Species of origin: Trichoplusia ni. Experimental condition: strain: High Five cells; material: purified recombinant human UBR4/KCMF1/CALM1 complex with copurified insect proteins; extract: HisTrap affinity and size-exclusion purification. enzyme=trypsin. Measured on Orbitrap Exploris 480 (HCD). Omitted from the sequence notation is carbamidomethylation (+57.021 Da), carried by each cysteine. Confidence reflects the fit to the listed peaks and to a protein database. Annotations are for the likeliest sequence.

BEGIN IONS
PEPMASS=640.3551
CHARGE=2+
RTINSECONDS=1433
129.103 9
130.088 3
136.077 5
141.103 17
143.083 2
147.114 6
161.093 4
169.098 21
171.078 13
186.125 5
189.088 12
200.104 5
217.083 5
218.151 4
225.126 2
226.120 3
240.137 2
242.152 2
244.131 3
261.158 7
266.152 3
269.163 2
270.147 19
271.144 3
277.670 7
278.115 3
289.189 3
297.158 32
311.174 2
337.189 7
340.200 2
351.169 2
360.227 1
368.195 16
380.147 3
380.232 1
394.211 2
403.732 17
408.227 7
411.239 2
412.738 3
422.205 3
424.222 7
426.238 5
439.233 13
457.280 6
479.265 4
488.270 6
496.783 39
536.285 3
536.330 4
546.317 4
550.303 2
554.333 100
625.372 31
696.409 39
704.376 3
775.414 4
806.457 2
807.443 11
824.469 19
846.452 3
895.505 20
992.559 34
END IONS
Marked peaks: [(129.103, "y1-H2O"), (130.088, "y1-NH3"), (141.103, "internal-PA-CO"), (143.083, "internal-AA"), (147.114, "y1"), (161.093, "a2"), (169.098, "internal-PA"), (171.078, "b2-H2O"), (189.088, "b2"), (200.104, "internal-AQ"), (218.151, "y2"), (240.137, "internal-AAP"), (266.152, "internal-APP"), (270.147, "b3-H2O"), (271.144, "internal-AQA"), (289.189, "y3"), (297.158, "internal-PAQ"), (311.174, "internal-PAAA"), (337.189, "internal-AAPP"), (360.227, "y4"), (368.195, "internal-PAQA"), (408.227, "internal-PPAAA"), (412.738, "y9^2+"), (439.233, "internal-PAQAA"), (457.280, "y5"), (488.270, "y11-NH3^2+"), (496.783, "y11^2+"), (536.285, "internal-PAQAAP"), (546.317, "y12^2+"), (554.333, "y6"), (625.372, "y7"), (696.409, "y8"), (807.443, "y9-NH3"), (824.469, "y9"), (895.505, "y10"), (992.559, "y11")]
Top candidate: STVPAQAAPPAAAK
Posterior probability: 99%
Chemical formula: C56H94N16O18
Share of listed intensity explained: 83%
Cleavages seen: 12 of 13
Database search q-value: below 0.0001
Protein match: Zinc finger protein 608-like isoform X1 (LOC113505134, A0A7E5WT87)
Position in protein: 101-114
Measured neutral mass: 1278.696 Da